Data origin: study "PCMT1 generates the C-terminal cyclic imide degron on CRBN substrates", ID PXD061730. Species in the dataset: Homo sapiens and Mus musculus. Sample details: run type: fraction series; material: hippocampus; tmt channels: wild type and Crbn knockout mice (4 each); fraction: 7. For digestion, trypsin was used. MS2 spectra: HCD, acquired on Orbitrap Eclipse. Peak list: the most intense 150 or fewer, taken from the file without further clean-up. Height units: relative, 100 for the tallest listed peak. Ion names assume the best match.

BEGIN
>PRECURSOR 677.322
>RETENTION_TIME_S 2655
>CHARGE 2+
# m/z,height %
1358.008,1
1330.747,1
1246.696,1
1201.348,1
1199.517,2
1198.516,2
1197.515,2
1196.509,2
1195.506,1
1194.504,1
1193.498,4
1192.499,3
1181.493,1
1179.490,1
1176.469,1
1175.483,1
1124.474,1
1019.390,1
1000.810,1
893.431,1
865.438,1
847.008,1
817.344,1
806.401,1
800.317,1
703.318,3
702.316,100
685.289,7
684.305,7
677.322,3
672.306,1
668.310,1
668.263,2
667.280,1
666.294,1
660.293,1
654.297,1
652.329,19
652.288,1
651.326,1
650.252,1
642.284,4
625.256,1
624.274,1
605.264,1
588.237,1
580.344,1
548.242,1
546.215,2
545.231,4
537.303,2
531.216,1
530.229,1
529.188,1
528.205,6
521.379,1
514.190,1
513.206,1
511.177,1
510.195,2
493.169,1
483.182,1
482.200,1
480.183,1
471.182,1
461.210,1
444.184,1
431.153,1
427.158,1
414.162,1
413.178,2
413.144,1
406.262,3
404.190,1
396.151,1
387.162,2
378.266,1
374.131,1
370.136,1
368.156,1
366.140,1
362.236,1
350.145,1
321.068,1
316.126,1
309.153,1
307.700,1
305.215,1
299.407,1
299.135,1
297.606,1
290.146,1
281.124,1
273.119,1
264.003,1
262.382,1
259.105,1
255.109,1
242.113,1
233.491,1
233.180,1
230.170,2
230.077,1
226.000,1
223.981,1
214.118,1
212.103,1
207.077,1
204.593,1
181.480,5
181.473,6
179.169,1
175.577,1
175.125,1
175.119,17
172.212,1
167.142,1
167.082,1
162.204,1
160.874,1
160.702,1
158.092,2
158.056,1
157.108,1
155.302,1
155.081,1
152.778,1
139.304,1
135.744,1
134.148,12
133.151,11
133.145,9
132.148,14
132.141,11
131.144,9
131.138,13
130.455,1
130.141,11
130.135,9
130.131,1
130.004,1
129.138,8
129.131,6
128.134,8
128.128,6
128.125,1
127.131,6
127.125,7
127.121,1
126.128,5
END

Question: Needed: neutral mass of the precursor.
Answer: A neutral mass of 1352.629 Da follows from (m/z − 1.00728) × 2.

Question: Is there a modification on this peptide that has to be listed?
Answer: Yes. Mods: a TMTpro tag on the N-terminus.

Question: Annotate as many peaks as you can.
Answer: 175.119 = y1+, 290.146 = y2+, 404.190 = y3+, 461.210 = y4+, 548.242 = y5+, 605.264 = y6+, 702.316 = y7+, 817.344 = y8+, 406.262 = b1+, 537.303 = b2+, 652.329 = b3+, 806.401 = b5+, 893.431 = b6+, 157.108 = y1-H2O+, 158.092 = y1-NH3+, 273.119 = y2-NH3+, 387.162 = y3-NH3+, 444.184 = y4-NH3+, 530.229 = y5-H2O+, 531.216 = y5-NH3+, 588.237 = y6-NH3+, 684.305 = y7-H2O+, 685.289 = y7-NH3+, 800.317 = y8-NH3+, 378.266 = a1+, 865.438 = a6+, 677.322 = p++, 155.081 = int PG, 230.077 = int ND, 242.113 = int PGS, 259.105 = int SGN, 299.135 = int PGSG, 316.126 = int GSGN, 374.131 = int SGND, 413.178 = int PGSGN, 528.205 = int PGSGND, 305.215 = whole tag, 126.128 = tag reporter, 127.121 = tag reporter, 127.125 = tag reporter, 127.131 = tag reporter, 128.125 = tag reporter, 128.128 = tag reporter, 128.134 = tag reporter, 129.131 = tag reporter, 129.138 = tag reporter, 130.131 = tag reporter, 130.135 = tag reporter, 130.141 = tag reporter, 131.138 = tag reporter, 131.144 = tag reporter, 132.141 = tag reporter, 132.148 = tag reporter, 133.145 = tag reporter, 133.151 = tag reporter, 134.148 = tag reporter, 703.318 = y7+ M+1

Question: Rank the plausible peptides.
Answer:
1. (+304.21)-TMDPGSGNDR: 99%

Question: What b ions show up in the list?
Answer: b1, b2, b3, b5 and b6.

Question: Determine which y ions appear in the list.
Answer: y1, y2, y3, y4, y5, y6, y7 and y8.

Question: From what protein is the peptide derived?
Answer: Putative monooxygenase p33MONOX (P33monox, Q9DBN4, Mus musculus), residues 207 to 216; it is shared, with other genes numbering 1.

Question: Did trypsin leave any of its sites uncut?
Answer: None.